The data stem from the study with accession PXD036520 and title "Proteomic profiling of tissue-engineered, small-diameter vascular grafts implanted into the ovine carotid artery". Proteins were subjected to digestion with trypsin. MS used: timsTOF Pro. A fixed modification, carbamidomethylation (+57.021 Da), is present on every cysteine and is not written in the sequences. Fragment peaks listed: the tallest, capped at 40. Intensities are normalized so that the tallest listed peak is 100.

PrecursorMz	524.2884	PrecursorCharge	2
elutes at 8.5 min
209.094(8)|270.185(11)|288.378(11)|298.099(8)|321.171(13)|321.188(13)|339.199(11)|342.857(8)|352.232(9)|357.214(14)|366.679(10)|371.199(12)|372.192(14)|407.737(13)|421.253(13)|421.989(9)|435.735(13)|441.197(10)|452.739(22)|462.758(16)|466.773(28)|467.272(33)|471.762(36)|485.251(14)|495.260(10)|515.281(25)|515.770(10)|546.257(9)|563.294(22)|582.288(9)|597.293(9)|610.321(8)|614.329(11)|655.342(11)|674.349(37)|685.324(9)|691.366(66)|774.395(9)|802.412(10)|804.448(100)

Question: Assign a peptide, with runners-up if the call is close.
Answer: DKIQEISSK
Confidence in the match: 99%

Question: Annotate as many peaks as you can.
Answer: 321.17: y3, 563.29: y5, 691.37: y6, 804.45: y7, 466.77: y8^2, 357.21: b3, 674.35: y6-NH3, 339.20: b3-H2O, 597.29: b5-NH3, 515.28: prec-H2O^2, 515.77: prec-NH3^2

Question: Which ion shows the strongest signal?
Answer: m/z 804.448: y7, the last 7 residues (IQEISSK), charge 1+.

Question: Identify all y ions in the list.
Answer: y3, y5, y6, y7 and y8.

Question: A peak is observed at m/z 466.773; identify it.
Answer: m/z 466.773: y8^2, the last 8 residues (KIQEISSK), charge 2+.